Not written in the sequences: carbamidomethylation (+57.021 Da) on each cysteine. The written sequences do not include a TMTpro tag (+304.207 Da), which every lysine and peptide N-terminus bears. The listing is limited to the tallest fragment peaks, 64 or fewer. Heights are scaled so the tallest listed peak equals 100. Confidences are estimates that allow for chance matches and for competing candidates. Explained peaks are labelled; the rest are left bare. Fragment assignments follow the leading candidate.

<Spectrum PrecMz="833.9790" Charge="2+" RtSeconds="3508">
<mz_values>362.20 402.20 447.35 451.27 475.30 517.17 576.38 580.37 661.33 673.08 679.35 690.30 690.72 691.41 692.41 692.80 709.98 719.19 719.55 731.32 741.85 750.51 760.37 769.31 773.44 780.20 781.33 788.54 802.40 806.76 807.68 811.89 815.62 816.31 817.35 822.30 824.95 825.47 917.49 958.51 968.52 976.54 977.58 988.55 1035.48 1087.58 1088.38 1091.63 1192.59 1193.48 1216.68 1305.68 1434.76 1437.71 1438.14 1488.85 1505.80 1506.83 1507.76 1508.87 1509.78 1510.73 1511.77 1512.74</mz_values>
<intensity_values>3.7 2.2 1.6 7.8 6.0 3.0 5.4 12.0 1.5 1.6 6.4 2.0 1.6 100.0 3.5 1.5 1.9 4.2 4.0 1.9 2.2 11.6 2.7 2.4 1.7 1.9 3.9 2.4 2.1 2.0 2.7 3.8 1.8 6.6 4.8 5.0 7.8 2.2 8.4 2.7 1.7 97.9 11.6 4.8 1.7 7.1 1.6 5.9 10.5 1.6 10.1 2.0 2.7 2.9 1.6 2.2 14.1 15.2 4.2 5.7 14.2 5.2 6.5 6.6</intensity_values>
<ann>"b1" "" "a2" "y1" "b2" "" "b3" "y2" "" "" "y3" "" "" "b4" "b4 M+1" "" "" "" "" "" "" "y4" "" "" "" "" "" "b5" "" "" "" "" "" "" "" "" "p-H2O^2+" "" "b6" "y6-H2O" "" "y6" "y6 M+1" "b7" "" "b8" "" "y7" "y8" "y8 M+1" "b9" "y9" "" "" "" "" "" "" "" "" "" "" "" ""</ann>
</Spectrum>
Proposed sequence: GITDPEAVEK
Confidence: almost certain, 99%
PTMs: only the fixed ones
Molecular formula: C61[13C]14H125N13[15N]4O24
Monoisotopic mass: 1665.9434 Da
Precursor error: +0.0 ppm
Intensity explained: 68%
Backbone bonds with an ion: 9 of 9
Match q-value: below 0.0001
Source protein: Putative lipoprotein (KY5_5598, A0A291QGH7)
Residues: 182-191
Protein's organism: Streptomyces formicae
Neutral mass: 1665.943 Da
Order taken from the database: none

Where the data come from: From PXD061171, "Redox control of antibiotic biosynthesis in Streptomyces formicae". Species sampled: Streptomyces formicae. Experimental condition: material: whole-cell biomass; medium: SFM agar; time: 5 days growth. Enzyme used for proteolysis: trypsin. Mass spectrometer: Orbitrap Eclipse. Fragmentation method: CID. Fragment tolerance: 0.5 m/z.